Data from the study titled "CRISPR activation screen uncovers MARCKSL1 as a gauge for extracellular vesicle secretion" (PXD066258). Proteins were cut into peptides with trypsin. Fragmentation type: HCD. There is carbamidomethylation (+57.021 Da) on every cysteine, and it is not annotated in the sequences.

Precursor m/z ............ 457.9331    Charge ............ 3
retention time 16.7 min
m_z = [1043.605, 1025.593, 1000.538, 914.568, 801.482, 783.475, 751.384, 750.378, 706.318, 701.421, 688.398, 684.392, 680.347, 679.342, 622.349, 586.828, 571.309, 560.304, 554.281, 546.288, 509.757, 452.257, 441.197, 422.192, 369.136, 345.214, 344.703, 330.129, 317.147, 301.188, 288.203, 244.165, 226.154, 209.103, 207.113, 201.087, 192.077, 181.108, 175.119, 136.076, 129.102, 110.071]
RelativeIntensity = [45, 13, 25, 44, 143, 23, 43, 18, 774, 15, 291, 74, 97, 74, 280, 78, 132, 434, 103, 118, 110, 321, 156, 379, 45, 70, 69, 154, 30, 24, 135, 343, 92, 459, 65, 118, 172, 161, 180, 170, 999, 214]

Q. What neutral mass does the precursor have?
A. (m/z − 1.00728) × 3 = 1370.777 Da.

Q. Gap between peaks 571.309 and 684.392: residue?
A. Peak-to-peak difference 113.083; matches leucine or isoleucine (L/I), residue mass 113.084.

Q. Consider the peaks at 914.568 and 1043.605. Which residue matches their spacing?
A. Taking the difference yields 129.037, in agreement with glutamate (E), residue mass 129.043.

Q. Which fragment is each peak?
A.
| m/z | ion |
|---|---|
| 244.165 | y2 |
| 345.214 | y3 |
| 560.304 | y5 |
| 688.398 | y6 |
| 344.703 | y6++ |
| 801.482 | y7 |
| 914.568 | y8 |
| 1043.605 | y9 |
| 586.828 | y10++ |
| 622.349 | y11++ |
| 571.309 | b5 |
| 684.392 | b6 |
| 129.102 | y1-H2O |
| 226.154 | y2-H2O |
| 783.475 | y7-H2O |
| 1025.593 | y9-H2O |
| 441.197 | b4-NH3 |
| 554.281 | b5-NH3 |
| 301.188 | a3 |
| 452.257 | precursor-NH3+++ |
| 317.147 | internal-SQT |
| 330.129 | internal-AEE |

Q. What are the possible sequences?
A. KAEEILKSQTPK - confident

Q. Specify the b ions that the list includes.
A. b5 and b6.

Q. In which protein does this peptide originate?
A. Centrosomal protein of 170 kDa (CEP170, Q5SW79), residues 811 to 822.

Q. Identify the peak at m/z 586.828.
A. m/z 586.828 is y10++: the last 10 residues (EEILKSQTPK), charge 2+.